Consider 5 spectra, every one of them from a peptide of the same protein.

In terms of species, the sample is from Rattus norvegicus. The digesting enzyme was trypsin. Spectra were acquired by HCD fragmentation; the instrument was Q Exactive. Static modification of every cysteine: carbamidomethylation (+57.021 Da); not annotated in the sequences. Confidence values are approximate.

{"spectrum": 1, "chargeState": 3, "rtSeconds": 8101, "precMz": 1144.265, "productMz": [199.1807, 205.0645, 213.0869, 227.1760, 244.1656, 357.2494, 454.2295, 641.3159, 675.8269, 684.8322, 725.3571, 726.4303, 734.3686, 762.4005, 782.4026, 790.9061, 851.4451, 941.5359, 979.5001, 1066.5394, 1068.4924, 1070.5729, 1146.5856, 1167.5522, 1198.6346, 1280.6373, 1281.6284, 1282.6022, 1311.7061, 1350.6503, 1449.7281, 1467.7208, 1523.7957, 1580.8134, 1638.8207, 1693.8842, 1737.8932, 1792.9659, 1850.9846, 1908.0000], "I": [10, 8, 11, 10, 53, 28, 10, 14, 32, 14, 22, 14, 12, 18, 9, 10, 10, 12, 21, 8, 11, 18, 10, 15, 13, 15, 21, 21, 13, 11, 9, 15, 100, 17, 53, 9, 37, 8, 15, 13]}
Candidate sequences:
1. GM(ox)PLLHSVQSSGASVLIVDPDLQENLEEVLPK (99%)
Identified fragments: [(199.18, "int LL-CO"), (205.06, "b2"), (213.09, "int DP"), (227.18, "int LL"), (244.17, "y2"), (357.25, "y3"), (454.23, "int PDLQ"), (641.32, "b13²⁺"), (675.83, "b14-H2O²⁺"), (684.83, "b14²⁺"), (725.36, "b15-H2O²⁺"), (734.37, "b15²⁺"), (762.40, "y13²⁺"), (782.40, "b16-NH3²⁺"), (790.91, "b16²⁺"), (851.45, "b8"), (941.54, "y8"), (979.50, "b9"), (1066.54, "b10"), (1070.57, "y9"), (1146.59, "b12-CH4SO"), (1198.63, "y10"), (1281.63, "b13"), (1311.71, "y11"), (1350.65, "b14-H2O"), (1449.73, "b15-H2O"), (1467.72, "b15"), (1523.80, "y13"), (1580.81, "b16"), (1638.82, "y14"), (1693.88, "b17"), (1737.89, "y15"), (1792.97, "b18"), (1850.98, "y16"), (1908.00, "b19")]

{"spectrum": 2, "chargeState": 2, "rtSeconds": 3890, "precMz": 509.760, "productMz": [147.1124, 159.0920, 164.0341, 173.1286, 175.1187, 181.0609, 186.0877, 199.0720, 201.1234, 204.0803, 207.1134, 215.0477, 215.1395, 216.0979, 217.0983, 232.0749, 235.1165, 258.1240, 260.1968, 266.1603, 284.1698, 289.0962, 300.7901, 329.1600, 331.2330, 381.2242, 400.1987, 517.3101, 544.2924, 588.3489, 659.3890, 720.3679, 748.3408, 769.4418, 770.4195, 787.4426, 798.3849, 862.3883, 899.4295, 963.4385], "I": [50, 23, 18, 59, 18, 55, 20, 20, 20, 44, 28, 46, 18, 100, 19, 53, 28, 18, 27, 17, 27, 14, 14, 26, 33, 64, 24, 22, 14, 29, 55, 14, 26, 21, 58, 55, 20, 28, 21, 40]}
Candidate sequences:
1. ACQAAWALK (99%)
Identified fragments: [(147.11, "y1"), (159.09, "imm W"), (204.08, "a2"), (232.07, "b2"), (260.20, "y2"), (329.16, "int AAW"), (331.23, "y3"), (400.20, "int AAWA"), (517.31, "y4"), (588.35, "y5"), (659.39, "y6"), (770.42, "y7-NH3"), (787.44, "y7")]
Probable second peptide in the scan: SQFSLTNGM(ox)YPHK (3+), giving b2 216.10, y2 284.17, y3 381.22, y6 748.34, y7 862.39, y8 963.44

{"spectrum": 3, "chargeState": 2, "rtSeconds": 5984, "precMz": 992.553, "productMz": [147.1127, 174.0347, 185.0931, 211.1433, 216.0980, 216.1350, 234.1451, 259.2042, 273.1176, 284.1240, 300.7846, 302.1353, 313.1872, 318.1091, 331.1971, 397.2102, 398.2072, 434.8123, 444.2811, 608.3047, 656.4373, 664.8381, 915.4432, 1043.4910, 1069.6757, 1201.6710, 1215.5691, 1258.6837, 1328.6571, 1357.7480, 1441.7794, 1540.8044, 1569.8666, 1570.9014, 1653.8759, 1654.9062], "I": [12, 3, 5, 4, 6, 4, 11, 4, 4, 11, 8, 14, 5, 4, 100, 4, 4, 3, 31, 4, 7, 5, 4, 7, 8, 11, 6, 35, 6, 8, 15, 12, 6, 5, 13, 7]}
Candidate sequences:
1. EATIQEDKGATAILVLPSK (99%)
Identified fragments: [(147.11, "y1"), (185.09, "int PS"), (211.14, "int LP"), (216.14, "y2-H2O"), (234.15, "y2"), (284.12, "b3-H2O"), (302.14, "b3"), (313.19, "y3-H2O"), (331.20, "y3"), (397.21, "b4-H2O"), (444.28, "y4"), (608.30, "b12²⁺"), (656.44, "y6"), (664.84, "b13²⁺"), (915.44, "b8"), (1043.49, "b10"), (1069.68, "y11"), (1215.57, "b12"), (1328.66, "b13"), (1441.78, "b14"), (1540.80, "b15"), (1569.87, "y15"), (1653.88, "b16")]

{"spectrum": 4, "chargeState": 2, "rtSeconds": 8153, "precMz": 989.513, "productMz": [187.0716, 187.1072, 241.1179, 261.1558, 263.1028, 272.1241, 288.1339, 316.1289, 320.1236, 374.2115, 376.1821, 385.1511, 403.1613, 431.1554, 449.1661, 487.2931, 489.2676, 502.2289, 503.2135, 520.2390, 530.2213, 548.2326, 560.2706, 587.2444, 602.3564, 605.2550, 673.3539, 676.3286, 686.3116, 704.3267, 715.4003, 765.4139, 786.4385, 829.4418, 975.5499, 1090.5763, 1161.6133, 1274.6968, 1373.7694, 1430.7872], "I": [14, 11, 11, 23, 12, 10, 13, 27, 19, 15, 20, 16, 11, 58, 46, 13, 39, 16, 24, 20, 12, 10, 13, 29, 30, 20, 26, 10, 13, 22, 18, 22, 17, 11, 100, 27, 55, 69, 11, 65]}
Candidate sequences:
1. EGFDVGVIADPLYILDNK (99%)
Identified fragments: [(187.07, "b2"), (261.16, "y2"), (263.10, "int FD"), (272.12, "int DVG"), (316.13, "b3-H2O"), (320.12, "int GFD"), (376.18, "y3"), (431.16, "b4-H2O"), (449.17, "b4"), (487.29, "int PLYI"), (489.27, "y4"), (520.24, "a5"), (530.22, "b5-H2O"), (548.23, "b5"), (587.24, "b6-H2O"), (605.26, "b6"), (676.33, "a7"), (686.31, "b7-H2O"), (704.33, "b7"), (715.40, "int PLYILD"), (765.41, "y6"), (975.55, "y8"), (1090.58, "y9"), (1161.61, "y10"), (1274.70, "y11"), (1373.77, "y12"), (1430.79, "y13")]

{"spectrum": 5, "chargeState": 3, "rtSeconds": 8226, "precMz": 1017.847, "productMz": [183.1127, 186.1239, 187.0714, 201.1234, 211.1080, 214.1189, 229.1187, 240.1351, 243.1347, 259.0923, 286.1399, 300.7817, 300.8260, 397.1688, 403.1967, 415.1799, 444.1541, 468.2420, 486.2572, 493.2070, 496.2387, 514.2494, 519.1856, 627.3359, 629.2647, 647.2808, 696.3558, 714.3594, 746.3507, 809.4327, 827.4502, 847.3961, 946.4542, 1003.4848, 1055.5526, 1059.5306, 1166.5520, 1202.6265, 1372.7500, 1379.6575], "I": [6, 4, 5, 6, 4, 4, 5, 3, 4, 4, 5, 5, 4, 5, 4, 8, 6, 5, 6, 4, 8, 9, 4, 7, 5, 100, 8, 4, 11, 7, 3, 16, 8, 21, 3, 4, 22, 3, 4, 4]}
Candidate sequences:
1. EVEGVLSILDFLEEVNVYGVTVPGCEGK (99%)
Identified fragments: [(186.12, "y2-H2O"), (187.07, "int EG"), (201.12, "a2"), (211.11, "b2-H2O"), (214.12, "int VN"), (229.12, "b2"), (243.13, "int LE"), (259.09, "int EE"), (286.14, "int VEG"), (397.17, "b4-H2O"), (415.18, "b4"), (444.15, "int PGCE"), (486.26, "a5"), (493.21, "y4"), (496.24, "b5-H2O"), (514.25, "b5"), (627.34, "b6"), (629.26, "y6-H2O"), (647.28, "y6"), (696.36, "b7-H2O"), (714.36, "b7"), (746.35, "y7"), (809.43, "b8-H2O"), (827.45, "b8"), (847.40, "y8"), (946.45, "y9"), (1003.48, "y10"), (1055.55, "b10"), (1166.55, "y11"), (1202.63, "b11"), (1379.66, "y13")]

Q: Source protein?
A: Long-chain fatty acid transport protein 5 (Slc27a5, Q9ES38).

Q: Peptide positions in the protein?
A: ACQAAWALK (152-160), EATIQEDKGATAILVLPSK (165-183), GMPLLHSVQSSGASVLIVDPDLQENLEEVLPK (210-241), EVEGVLSILDFLEEVNVYGVTVPGCEGK (566-593), EGFDVGVIADPLYILDNK (651-668).

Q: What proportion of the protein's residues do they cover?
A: Of 690 residues, they cover 106 (15%).